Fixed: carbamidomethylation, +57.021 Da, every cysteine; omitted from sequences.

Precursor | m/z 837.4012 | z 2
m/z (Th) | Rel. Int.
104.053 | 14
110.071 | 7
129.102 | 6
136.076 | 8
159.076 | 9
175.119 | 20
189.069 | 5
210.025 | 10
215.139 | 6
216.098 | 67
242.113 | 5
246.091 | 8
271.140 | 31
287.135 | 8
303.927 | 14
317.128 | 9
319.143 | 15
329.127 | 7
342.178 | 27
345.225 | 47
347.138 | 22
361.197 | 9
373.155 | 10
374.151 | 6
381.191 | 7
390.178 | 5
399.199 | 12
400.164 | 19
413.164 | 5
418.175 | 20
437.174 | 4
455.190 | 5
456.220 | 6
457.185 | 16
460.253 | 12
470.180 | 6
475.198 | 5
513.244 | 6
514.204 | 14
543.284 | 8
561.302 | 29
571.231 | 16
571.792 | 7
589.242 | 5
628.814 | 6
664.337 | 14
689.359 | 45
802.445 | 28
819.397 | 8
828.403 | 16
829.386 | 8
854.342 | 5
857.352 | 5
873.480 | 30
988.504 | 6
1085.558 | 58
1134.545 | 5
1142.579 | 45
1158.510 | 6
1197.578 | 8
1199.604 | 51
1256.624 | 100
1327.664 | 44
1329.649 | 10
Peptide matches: {"TGGMAGGGPDALQTDGLR": 0.99}
Formula: C67H112N22O26S; Calculated monoisotopic mass: 1672.7839 Da; Explained intensity: 76%; Protein's organism: Mus musculus; Observed mass: 1672.788 Da; Stretches of unproven order: T1-G2, G16-L17
Interpreted peaks:
1256.62,y13
216.10,b3
1085.56,y10
1199.60,y12
345.23,y3
1142.58,y11
689.36,y6
1327.66,y14
873.48,y8
561.30,y5
802.45,y7
347.14,b4
418.18,b5
175.12,y1
400.16,b5-H2O
571.23,b8-H2O
457.19,b6-H2O
828.40,parent-H2O++
319.14,a4
664.34,y14++
514.20,b7-H2O
104.05,imm. M
460.25,y4
317.13,internal GGMA
159.08,b2
543.28,y10++
246.09,internal GGM
329.13,b4-H2O
571.79,y11++
988.50,y9
628.81,y13++
854.34,b11-H2O
189.07,internal GM
589.24,b8
475.20,b6

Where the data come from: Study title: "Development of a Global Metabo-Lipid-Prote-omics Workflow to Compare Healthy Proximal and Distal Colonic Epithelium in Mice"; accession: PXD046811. Sampled organism(s): Mus musculus. Sample conditions: genotype: wild type; health: healthy. The digestion used trypsin. Spectra were recorded on Q Exactive HF-X using HCD fragmentation.